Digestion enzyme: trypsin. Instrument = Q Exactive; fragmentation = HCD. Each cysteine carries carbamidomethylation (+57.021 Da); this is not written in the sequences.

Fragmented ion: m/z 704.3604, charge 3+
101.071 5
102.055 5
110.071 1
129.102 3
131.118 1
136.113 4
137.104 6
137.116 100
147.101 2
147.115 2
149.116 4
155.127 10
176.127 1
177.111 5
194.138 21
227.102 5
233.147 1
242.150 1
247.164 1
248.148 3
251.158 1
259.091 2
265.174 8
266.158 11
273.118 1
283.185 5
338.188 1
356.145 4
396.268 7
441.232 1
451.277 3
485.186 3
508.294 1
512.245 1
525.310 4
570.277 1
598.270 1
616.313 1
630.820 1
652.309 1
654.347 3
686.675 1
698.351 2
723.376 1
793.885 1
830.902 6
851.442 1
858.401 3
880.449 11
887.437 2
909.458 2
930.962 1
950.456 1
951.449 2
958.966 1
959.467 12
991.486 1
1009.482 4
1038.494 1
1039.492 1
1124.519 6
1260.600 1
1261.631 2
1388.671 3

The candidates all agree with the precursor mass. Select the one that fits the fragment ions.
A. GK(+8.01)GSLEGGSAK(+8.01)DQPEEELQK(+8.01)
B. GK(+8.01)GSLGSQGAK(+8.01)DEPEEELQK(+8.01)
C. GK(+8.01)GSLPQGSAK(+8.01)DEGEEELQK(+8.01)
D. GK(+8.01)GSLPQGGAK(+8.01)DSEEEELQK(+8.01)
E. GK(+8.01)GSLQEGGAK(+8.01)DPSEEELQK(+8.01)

Candidate B: GK(+8.01)GSLGSQGAK(+8.01)DEPEEELQK(+8.01). b and y ions that find a matching peak: 17 for A, 24 for B, 15 for C, 15 for D and 15 for E.

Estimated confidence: 99%
Peak assignments: 137.116 (y(1)-H2O), 194.138 (b(2)), 959.467 (y(18)++), 266.158 (y(2)-NH3), 880.449 (y(7)), 155.127 (y(1)), 265.174 (y(2)-H2O), 396.268 (y(3)), 830.902 (y(15)++), 1124.519 (y(9)), 177.111 (b(2)-NH3), 102.055 (imm(E)), 101.071 (imm(Q)), 283.185 (y(2)), 227.102 (int EP), 525.310 (y(4)), 1009.482 (y(8)), 356.145 (int EPE), 485.186 (int EPEE), 858.401 (b(17)++), 1388.671 (y(12)), 451.277 (b(5)), 654.347 (y(5)), 887.437 (y(16)++), 259.091 (int EE), 698.351 (precursor-H2O+++), 793.885 (b(16)++), 930.962 (y(17)++), 242.150 (int LQ), 273.118 (int GSQ), 991.486 (y(8)-H2O), 508.294 (b(6)), 950.456 (y(18)-H2O++), 851.442 (b(10)), 723.376 (b(8)), 630.820 (y(10)++), 233.147 (b(3)-H2O), 598.270 (int PEEEL), 176.127 (b(2)-H2O), 251.158 (b(3)), 338.188 (b(4)), 616.313 (b(13)++)